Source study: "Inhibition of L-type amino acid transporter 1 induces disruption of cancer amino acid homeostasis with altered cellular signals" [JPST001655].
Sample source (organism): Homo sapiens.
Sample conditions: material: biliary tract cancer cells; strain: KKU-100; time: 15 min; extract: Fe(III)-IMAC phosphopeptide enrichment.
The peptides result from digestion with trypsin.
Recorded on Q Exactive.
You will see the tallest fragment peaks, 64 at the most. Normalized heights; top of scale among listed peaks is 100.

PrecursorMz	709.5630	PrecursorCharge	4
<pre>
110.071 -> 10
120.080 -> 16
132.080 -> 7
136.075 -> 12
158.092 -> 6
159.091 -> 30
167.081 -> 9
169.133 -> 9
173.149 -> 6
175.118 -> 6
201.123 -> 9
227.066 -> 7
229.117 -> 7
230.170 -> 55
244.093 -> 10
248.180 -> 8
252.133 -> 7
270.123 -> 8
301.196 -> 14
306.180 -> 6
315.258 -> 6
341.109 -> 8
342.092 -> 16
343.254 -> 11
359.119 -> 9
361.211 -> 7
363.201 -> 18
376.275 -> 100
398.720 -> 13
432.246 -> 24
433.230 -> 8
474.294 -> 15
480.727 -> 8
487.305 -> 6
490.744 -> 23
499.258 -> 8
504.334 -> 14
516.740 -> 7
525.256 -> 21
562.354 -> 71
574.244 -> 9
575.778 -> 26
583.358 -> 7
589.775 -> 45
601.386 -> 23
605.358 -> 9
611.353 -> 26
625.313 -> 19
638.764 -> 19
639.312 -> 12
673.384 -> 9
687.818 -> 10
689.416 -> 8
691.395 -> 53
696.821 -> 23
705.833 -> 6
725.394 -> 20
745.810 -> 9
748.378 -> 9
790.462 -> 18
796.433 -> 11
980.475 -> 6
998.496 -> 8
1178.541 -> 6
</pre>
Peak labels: y1 +K[+229.1629] at 376.275, y2 +W at 562.354, y3 +E at 691.395, y4 +V at 790.462, b1 +[+229.1629]-L at 343.254, b2 +M at 474.294, b3 +H at 611.353, b3^2 at 306.180, b4 +N at 725.394, b4^2 at 363.201, b5 +A at 796.433, b5^2 at 398.720, y3-18 at 673.384, b6-98^2 at 433.230, b7-98 at 980.475, b7-98^2 at 490.744, b8-98^2 at 574.244, b9-98^2 at 638.764, b11-98^2 at 745.810, a1 at 315.258, a3 at 583.358, int. EV-28 at 201.123, int. EV at 229.117, int. DQ at 244.093, int. DQD at 359.119, immonium H at 110.071, immonium W at 159.091, intact tag at 230.170
Top hit: [+229.1629]-LMHNAS[+79.9663]DS[+79.9663]EVDQDDVVEWK[+229.1629] [99%]
PTMs: a TMT 6/10/11-plex tag on the N-terminus, phosphorylation on S6, phosphorylation on S8 and a TMT 6/10/11-plex tag on K19; Theoretical neutral mass: 2834.2277 Da; Precursor mass error: -1.7 ppm; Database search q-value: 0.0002; Protein: Activity-dependent neuroprotector homeobox protein (ADNP, Q9H2P0); Position in protein: 948-966; Protein's organism: Homo sapiens; Stretches of unproven order: S6-V15